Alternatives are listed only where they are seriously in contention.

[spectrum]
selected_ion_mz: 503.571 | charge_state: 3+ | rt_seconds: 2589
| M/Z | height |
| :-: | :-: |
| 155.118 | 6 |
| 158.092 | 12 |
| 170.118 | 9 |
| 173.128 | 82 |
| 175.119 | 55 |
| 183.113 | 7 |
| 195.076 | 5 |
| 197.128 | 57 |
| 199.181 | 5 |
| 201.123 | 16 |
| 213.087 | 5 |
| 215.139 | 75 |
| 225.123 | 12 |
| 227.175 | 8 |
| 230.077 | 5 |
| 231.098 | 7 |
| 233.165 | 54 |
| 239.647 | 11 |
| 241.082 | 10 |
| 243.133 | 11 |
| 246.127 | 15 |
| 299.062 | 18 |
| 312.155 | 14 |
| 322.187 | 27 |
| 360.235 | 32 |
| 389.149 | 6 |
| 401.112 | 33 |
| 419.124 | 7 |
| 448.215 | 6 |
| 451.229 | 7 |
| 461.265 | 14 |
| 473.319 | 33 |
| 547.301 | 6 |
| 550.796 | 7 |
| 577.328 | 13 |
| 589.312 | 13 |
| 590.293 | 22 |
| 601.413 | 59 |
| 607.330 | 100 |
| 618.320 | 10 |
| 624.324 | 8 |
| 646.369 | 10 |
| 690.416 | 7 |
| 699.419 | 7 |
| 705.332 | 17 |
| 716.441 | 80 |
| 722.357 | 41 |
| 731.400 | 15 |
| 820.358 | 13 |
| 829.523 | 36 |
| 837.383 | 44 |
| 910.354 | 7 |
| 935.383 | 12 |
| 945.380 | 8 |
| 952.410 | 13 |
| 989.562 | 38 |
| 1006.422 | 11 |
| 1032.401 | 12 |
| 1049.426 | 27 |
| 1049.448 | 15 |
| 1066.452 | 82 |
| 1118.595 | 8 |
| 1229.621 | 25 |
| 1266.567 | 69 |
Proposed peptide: EISLNDDDERFR [almost certain, 99%]
PTMs: none
Elemental formula: C62H97N19O25
Theoretical neutral mass: 1507.6903 Da
Explained intensity: 51%
Bonds covered: 9 of 11
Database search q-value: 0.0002
Stretches of unproven order: E1-I2, S3-L4
Fragment annotation: y1 175.119, y2 322.187, y3 2+ 239.647, y4 607.330, y5 722.357, y6 837.383, y7 952.410, y8 1066.452, y10 1266.567, b2 243.133, y1-NH3 158.092, y3-NH3 461.265, y5-NH3 705.332, y6-NH3 820.358, y7-NH3 935.383, y8-NH3 1049.426, b2-H2O 225.123, b3-H2O 312.155, a2 215.139, internal IS-CO 173.128, internal IS-H2O 183.113, internal IS 201.123, internal ND 230.077

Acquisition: Sample details: organism: Carassius carassius. Protease: trypsin. The instrument used was Q Exactive.